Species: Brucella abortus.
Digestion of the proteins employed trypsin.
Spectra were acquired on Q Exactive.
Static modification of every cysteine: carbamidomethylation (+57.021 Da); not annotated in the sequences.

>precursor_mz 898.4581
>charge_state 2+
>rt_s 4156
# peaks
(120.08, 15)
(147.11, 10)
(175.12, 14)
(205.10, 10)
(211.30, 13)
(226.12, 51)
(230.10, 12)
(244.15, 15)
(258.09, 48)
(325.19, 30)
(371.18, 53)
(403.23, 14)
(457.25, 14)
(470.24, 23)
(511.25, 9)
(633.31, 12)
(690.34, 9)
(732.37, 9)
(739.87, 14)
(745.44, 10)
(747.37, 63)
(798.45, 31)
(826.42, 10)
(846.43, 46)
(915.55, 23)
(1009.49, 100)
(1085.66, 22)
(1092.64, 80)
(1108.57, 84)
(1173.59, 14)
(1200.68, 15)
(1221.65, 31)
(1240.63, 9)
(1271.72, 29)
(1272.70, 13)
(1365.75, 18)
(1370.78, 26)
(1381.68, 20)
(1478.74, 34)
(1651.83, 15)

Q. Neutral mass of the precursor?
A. 1794.902 Da; that is (m/z − 1.00728) times 2.

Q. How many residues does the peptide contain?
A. Peptide length = 16 residues.

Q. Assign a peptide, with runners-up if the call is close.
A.
1. FGLPCIVYVGATDVER	high, 99%

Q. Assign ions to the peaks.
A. 120.08 -> immonium F, 175.12 -> y(1), 205.10 -> b(2), 230.10 -> internal PC-CO, 258.09 -> internal PC, 403.23 -> y(3), 470.24 -> internal PCIV, 633.31 -> internal PCIVY, 690.34 -> y(6), 732.37 -> internal PCIVYV, 739.87 -> y(13) 2+, 747.37 -> y(7), 846.43 -> y(8), 1108.57 -> y(10), 1221.65 -> y(11), 1381.68 -> y(12), 1478.74 -> y(13)

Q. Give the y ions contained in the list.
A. y1, y3, y6, y7, y8, y10, y11, y12 and y13.

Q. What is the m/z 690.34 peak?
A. Assignment for m/z 690.34: y(6), i.e. the last 6 residues (ATDVER), charge 1+.

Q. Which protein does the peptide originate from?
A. Tryptophan synthase beta chain (trpB, Q57AF0), residues 138 to 153.